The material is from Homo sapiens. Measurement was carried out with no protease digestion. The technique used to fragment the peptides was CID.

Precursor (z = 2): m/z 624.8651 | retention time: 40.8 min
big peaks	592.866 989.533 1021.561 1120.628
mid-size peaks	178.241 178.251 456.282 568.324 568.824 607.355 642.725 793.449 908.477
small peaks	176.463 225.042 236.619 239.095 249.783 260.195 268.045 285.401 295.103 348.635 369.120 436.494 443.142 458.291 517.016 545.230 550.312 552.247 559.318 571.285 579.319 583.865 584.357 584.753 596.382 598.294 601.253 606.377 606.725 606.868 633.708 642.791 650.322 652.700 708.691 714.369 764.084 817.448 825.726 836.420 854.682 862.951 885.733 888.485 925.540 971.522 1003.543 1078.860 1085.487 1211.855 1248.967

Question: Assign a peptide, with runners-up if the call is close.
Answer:
1. KVLDTIM[+15.9949]ATKL (confidence 0.99)

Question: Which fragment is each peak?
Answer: 592.866 (p-CH4SO++); 1021.561 (y9); 989.533 (b9); 1120.628 (y10); 793.449 (y7); 456.282 (b4); 908.477 (y8); 888.485 (b8); 550.312 (b10-H2O++); 971.522 (b9-H2O); 925.540 (b9-CH4SO); 559.318 (b10++); 1003.543 (y9-H2O); 817.448 (b7); 260.195 (y2); 579.319 (y5)

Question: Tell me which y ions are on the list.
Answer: y2, y5, y7, y8, y9 and y10.

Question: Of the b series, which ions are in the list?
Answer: b4, b7, b8, b9 and b10.